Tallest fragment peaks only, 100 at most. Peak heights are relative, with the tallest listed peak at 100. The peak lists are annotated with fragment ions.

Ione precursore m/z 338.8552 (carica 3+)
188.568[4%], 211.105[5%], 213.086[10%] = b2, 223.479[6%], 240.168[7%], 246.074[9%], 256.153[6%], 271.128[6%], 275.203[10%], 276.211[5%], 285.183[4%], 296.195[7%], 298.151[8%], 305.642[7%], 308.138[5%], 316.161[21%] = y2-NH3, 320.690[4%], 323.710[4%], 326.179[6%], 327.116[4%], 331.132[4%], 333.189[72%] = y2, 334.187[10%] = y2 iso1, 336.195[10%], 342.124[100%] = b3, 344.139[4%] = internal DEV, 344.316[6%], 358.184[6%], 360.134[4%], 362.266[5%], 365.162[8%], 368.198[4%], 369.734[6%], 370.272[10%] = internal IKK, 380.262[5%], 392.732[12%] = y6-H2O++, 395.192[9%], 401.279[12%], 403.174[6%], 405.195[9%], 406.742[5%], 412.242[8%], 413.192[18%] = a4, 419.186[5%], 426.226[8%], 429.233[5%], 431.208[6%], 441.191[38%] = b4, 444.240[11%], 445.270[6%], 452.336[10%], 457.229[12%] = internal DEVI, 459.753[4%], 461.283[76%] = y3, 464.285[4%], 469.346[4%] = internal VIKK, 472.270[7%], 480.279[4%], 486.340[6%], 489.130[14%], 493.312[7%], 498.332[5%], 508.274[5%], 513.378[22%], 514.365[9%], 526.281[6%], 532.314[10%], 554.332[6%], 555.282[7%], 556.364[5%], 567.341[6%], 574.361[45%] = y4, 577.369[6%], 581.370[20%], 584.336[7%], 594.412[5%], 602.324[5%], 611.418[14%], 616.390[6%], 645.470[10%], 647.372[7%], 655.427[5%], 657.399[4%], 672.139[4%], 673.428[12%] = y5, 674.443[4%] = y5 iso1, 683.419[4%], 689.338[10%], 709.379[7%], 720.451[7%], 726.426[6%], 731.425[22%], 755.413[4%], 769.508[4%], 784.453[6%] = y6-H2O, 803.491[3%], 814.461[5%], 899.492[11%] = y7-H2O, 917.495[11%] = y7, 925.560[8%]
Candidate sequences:
- PDEVIKKW	secure, 99%
Molecular formula: C48H75N11O13
Calculated monoisotopic mass: 1013.5546 Da
Precursor mass error: -10.6 ppm
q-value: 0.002
Source protein: Insulin-degrading enzyme (IDE, P14735)
Organism: Homo sapiens
Precursor neutral mass: 1013.544 Da
Order not fixed by the main ion series: K7-W8

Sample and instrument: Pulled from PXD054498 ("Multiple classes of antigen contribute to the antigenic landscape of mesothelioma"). In terms of species, the sample is from Homo sapiens. Sample conditions: material: pleural effusion cells; clinical group: epithelioid malignant pleural mesothelioma; extract: HLA class I peptides (W6/32 immunoprecipitation). Protease digestion: not performed. Spectrometer: Bruker Daltonics timsTOF series.